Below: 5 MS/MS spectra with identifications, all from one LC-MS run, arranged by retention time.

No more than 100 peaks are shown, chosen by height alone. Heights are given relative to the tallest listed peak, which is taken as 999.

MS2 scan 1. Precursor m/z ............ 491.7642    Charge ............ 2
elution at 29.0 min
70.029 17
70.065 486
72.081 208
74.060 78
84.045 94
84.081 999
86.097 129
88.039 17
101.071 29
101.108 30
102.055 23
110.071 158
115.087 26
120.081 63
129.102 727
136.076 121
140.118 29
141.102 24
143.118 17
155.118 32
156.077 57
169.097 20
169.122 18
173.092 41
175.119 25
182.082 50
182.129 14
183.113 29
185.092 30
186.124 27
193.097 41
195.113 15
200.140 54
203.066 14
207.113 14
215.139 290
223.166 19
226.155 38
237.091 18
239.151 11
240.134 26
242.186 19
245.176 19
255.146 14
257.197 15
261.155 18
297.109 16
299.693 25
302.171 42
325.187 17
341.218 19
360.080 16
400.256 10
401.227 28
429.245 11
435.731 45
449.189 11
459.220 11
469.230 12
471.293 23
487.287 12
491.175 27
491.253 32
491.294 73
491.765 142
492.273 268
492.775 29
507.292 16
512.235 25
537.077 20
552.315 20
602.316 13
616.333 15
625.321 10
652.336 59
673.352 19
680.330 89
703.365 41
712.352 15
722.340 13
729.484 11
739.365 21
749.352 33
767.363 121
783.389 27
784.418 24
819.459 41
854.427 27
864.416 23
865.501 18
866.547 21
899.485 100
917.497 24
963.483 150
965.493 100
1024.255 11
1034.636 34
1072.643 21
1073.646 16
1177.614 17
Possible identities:
#1 KALSAKDSY - very likely
Fragment assignments: y1 at 182.082, y4 at 512.235, y7 at 783.389, y8 at 854.427, b2 at 200.140, b4 at 400.256, b5 at 471.293, b8(2+) at 401.227, b2-H2O at 182.129, b2-NH3 at 183.113, b8-NH3 at 784.418, a1 at 101.108, p(2+) at 491.765, immonium K-NH3 at 84.081, immonium L/I at 86.097, immonium D at 88.039, immonium Y at 136.076

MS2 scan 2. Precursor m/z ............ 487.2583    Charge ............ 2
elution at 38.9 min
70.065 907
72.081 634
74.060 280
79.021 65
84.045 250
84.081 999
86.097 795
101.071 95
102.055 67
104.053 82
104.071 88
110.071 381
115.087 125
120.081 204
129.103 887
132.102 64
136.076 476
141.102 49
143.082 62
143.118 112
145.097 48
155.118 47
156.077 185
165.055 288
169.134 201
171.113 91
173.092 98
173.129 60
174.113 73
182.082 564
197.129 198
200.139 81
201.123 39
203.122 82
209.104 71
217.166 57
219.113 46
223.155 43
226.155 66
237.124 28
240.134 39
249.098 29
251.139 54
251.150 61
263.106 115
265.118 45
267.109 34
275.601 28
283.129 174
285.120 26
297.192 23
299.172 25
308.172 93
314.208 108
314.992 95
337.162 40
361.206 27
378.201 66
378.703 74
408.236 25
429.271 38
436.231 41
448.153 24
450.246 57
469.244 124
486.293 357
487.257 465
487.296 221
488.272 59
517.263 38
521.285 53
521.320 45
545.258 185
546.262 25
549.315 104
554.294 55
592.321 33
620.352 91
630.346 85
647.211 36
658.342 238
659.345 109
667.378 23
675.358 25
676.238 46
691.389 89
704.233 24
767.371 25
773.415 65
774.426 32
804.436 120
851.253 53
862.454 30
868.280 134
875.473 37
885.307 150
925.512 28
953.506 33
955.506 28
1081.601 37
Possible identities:
#1 VAQHLAATY - near certain
Fragment assignments: y1 at 182.082, y2 at 283.129, b2 at 171.113, b3 at 299.172, b4 at 436.231, b5 at 549.315, b6 at 620.352, b7 at 691.389, y2-H2O at 265.118, a2 at 143.118, a4 at 408.236, a5 at 521.320, p(2+) at 487.257, AQH internal at 337.162, AQHL internal at 450.246, immonium V at 72.081, immonium T at 74.060, immonium Q-NH3 at 84.045, immonium L/I at 86.097, immonium Q at 101.071, immonium H at 110.071, immonium Y at 136.076

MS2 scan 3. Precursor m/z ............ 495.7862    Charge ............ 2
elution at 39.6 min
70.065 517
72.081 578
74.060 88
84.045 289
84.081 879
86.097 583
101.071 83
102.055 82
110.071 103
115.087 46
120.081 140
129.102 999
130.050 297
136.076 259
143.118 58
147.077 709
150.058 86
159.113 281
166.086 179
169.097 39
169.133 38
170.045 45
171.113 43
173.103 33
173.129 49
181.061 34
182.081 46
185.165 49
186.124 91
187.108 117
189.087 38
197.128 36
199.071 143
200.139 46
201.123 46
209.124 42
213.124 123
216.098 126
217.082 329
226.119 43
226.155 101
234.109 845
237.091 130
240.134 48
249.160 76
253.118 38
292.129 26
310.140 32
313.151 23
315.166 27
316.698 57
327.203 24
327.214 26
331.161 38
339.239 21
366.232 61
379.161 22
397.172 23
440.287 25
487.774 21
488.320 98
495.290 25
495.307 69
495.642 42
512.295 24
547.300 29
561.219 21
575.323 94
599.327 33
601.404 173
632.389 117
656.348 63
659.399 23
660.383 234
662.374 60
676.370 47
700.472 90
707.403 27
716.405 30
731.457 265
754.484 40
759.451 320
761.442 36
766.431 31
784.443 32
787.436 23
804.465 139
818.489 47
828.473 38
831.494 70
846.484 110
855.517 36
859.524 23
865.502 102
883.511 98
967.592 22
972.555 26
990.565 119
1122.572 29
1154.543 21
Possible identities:
#1 SVKTPKISM - very likely
Fragment assignments: y1 at 150.058, y2 at 237.091, y5 at 575.323, y6 at 676.370, y7 at 804.465, b2 at 187.108, b7 at 754.484, y7-NH3 at 787.436, b2-H2O at 169.097, a2 at 159.113, p at 990.565, KTP internal at 327.203, PKI internal at 339.239, TPKI internal at 440.287, immonium P at 70.065, immonium V at 72.081, immonium T at 74.060, immonium K-NH3 at 84.081, immonium L/I at 86.097

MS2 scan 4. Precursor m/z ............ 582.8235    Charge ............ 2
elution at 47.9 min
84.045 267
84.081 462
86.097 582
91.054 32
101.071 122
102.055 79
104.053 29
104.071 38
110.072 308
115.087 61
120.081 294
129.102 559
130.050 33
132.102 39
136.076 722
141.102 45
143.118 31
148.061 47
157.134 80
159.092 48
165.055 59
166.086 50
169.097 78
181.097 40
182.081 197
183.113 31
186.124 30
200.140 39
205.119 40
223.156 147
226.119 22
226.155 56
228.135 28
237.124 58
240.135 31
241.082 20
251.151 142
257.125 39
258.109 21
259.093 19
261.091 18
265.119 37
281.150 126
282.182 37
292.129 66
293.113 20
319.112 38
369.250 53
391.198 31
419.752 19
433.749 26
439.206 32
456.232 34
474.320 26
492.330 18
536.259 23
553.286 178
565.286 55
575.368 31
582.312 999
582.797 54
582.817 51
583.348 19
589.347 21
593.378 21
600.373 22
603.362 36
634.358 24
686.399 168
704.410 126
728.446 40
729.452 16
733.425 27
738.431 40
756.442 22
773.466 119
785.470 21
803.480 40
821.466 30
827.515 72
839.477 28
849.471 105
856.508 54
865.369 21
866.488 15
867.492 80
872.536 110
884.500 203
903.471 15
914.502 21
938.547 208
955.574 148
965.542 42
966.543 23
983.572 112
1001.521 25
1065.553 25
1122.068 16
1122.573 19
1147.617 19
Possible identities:
#1 HIKLTYQVY - near certain
Fragment assignments: y1 at 182.081, y2 at 281.150, y7 at 914.502, b2 at 251.151, b4 at 492.330, b5 at 593.378, b6 at 756.442, b7 at 884.500, b8 at 983.572, y3-H2O at 391.198, b4-H2O at 474.320, b5-H2O at 575.368, b6-H2O at 738.431, b7-H2O at 866.488, b7-H2O(2+) at 433.749, a2 at 223.156, a6 at 728.446, a7 at 856.508, a8 at 955.574, immonium Q-NH3 at 84.045, immonium K-NH3 at 84.081, immonium L/I at 86.097, immonium Q at 101.071, immonium H at 110.072, immonium Y at 136.076, a6+i at 729.452

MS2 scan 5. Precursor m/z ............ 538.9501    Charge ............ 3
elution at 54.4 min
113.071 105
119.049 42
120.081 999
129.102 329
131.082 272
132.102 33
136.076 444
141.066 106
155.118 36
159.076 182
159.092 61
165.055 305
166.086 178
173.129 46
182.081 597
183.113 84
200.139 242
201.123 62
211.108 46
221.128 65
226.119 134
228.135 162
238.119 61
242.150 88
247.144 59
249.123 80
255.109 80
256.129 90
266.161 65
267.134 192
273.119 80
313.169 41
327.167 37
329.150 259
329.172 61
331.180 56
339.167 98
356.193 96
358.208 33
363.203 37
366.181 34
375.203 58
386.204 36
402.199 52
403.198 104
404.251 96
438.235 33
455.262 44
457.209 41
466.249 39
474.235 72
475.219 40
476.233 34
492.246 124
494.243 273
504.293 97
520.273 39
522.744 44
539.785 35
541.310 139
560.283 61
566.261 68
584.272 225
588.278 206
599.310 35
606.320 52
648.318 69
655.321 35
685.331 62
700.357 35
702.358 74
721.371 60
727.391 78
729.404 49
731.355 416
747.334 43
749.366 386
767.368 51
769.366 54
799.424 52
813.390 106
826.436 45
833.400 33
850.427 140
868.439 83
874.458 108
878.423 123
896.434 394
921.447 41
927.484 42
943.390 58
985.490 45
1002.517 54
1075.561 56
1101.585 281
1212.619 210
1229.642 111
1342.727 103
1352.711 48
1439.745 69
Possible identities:
#1 GTNLQVQFWHKTVG - near certain
Fragment assignments: y4 at 404.251, y5 at 541.310, y6 at 727.391, y7 at 874.458, y8 at 1002.517, y9 at 1101.585, y10 at 1229.642, y11 at 1342.727, b2 at 159.076, b3 at 273.119, b4 at 386.204, y8-NH3 at 985.490, y10-NH3 at 1212.619, y10-H2O(2+) at 606.320, y12-NH3 at 1439.745, b2-H2O at 141.066, b3-H2O at 255.109, a2 at 131.082, a4 at 358.208, NLQ internal at 356.193, VQF internal at 375.203, NLQV internal at 455.262, FWHK internal at 599.310, immonium F at 120.081, immonium W at 159.092
Further peaks fit a co-eluting peptide: KAMYPGTFY/2 at m/z 539.26, with y1 at 182.081, b2 at 200.139, y2 at 329.150, b3 at 331.180, b4 at 494.243, y5 at 584.272, b6 at 648.318, y6 at 747.334, b7 at 749.366, b8 at 896.434

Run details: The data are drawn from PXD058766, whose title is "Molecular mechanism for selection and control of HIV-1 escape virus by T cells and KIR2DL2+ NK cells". Organisms in this study: Homo sapiens and Human immunodeficiency virus 1. Sample conditions: strain: CD4.221-C*12:02; material: B lymphoblastoid cells; treatment: HIV-1 NL4-3 PolV472A infection; genotype: virus Pol V472A mutant; time: 3 days post infection; extract: HLA class I peptides (W6/32 immunoprecipitation); fraction: even fraction pool. Proteolytic digestion was not part of the sample preparation. MS instrument: Q Exactive HF.